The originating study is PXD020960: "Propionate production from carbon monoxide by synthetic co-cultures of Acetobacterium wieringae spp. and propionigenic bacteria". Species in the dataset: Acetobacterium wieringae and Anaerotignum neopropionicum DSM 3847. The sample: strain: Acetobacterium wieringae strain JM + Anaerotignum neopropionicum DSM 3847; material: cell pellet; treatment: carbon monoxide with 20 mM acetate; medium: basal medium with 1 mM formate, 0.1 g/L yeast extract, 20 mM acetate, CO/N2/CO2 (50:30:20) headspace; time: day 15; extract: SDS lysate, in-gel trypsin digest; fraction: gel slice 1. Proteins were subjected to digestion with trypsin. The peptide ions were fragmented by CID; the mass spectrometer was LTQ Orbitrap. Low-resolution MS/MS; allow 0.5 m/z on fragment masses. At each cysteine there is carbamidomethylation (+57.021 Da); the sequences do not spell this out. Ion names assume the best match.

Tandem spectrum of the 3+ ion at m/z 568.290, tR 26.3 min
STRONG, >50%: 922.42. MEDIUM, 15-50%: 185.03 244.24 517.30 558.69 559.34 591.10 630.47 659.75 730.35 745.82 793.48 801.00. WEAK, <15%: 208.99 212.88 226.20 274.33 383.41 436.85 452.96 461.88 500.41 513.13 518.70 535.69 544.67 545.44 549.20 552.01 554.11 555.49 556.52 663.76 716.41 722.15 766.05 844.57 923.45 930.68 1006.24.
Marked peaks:
244.24 → y2 +PK
716.41 → y6
745.82 → y13++
436.85 → b8++
730.35 → b13++
226.20 → y2-H2O
500.41 → y9-H2O++
844.57 → a8
Peptide candidates:
1. IVKDETGEDFPLDPK, 90%
PTMs: none
Formula: C76H119N17O27
Cleavages seen: 4 of 14
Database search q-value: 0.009
Measured neutral mass: 1701.848 Da